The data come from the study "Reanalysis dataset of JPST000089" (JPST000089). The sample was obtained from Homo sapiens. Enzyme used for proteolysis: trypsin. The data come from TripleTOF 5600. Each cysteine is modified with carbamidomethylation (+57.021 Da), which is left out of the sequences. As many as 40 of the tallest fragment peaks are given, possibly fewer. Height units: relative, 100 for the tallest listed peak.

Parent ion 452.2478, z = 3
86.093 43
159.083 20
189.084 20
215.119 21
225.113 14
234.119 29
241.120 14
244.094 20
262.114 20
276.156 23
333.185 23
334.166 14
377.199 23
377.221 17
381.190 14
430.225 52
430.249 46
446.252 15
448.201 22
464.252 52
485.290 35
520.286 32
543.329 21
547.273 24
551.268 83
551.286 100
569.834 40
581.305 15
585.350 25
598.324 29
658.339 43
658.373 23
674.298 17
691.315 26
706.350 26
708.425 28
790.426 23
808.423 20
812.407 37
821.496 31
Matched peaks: 333.185 = y(3) | 430.249 = y(4) | 543.329 = y(5) | 658.339 = y(6) | 244.094 = b(2) | 598.324 = b(5) | 812.407 = b(7) | 215.119 = y(2)-NH3 | 581.305 = b(5)-NH3 | 446.252 = prec-H2O^3
Peptide: NELQLVDLPTGR (99%)
Modifications: none
Precursor mass error: -2.7 ppm
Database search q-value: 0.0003
Protein match: WD repeat-containing protein 11 (WDR11, Q9BZH6)
Protein positions: 545-556
Organism: Homo sapiens